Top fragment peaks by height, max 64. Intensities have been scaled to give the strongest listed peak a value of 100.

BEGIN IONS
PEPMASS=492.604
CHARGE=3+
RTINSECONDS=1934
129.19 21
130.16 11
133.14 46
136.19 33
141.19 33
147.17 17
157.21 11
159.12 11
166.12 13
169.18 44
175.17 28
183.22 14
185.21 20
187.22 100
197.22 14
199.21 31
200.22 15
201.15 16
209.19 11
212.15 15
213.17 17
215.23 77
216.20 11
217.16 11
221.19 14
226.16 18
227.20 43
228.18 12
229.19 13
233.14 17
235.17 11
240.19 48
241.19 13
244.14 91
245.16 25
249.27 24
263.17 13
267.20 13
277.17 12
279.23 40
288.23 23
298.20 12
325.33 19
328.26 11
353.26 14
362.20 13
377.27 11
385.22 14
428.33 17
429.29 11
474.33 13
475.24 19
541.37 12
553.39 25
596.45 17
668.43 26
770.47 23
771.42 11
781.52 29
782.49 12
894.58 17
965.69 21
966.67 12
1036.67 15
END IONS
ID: DQVPAALLDQHLR (99%)
Modifications: none
Formula: C64H106N20O20
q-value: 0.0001
Protein match: SWI/SNF complex subunit SMARCC2 (LOC409501, A0A7M7M5L0)
Position in protein: 744-756
Organism: Apis mellifera
Measured neutral mass: 1474.790 Da
Matched peaks: 244.14 -> b2 | 781.52 -> y6 | 175.17 -> y1 | 668.43 -> y5 | 553.39 -> y4 | 288.23 -> y2 | 965.69 -> y8 | 226.16 -> b2-H2O | 213.17 -> y3^2+ | 894.58 -> y7 | 1036.67 -> y9 | 966.67 -> y8 iso1 | 782.49 -> y6 iso1 | 157.21 -> y1-H2O

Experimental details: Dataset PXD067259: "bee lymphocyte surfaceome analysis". Organism(s): Apis mellifera. The sample: material: hemocytes; extract: cell-surface tryptic shaving peptides. The peptides come from proteins digested with trypsin. Mass spectrometer Orbitrap Exploris 240, fragmentation HCD. Expect fragment mass errors of up to 0.5 m/z.